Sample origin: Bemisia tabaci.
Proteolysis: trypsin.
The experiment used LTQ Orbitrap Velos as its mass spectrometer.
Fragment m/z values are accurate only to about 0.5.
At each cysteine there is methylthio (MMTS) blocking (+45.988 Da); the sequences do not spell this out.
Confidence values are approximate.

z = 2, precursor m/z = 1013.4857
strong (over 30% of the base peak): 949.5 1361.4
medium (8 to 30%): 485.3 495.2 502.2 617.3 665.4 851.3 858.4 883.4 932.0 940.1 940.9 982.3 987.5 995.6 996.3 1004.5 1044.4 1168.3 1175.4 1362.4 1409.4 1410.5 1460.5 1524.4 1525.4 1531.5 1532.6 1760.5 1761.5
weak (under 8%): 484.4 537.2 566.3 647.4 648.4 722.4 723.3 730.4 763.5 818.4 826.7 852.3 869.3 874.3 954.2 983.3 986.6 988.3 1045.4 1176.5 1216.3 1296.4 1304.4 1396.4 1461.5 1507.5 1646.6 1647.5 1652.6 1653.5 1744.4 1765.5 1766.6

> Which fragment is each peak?
y4: 502.2
y5: 617.3
y6: 730.4
y7: 858.4
y8: 987.5
y9: 1044.4
y10: 1175.4
y11: 1304.4
y12: 1361.4
y13: 1460.5
y14: 1531.5
y15: 1646.6
y16: 1760.5
y17^2: 949.5
b4: 495.2
b5: 566.3
b6: 665.4
b8: 851.3
b9: 982.3
b11: 1168.3
b12: 1296.4
b13: 1409.4
b14: 1524.4
b15: 1652.6
b16: 1765.5
b16^2: 883.4
b14-NH3: 1507.5
a9: 954.2
prec-H2O^2: 1004.5
b8 M+1: 852.3
b9 M+1: 983.3
y8 M+1: 988.3
y9 M+1: 1045.4
y10 M+1: 1176.5
y12 M+1: 1362.4
b13 M+1: 1410.5
y13 M+1: 1461.5
b14 M+1: 1525.4
y14 M+1: 1532.6
y15 M+1: 1647.5
b15 M+1: 1653.5
y16 M+1: 1761.5
b16 M+1: 1766.6

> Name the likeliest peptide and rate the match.
KHNDAVGEMGEQIDQLNK (0.99)

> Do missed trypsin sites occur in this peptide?
Cleavage did not occur after K1; the total is 1.

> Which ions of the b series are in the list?
b4, b5, b6, b8, b9, b11, b12, b13, b14, b15 and b16.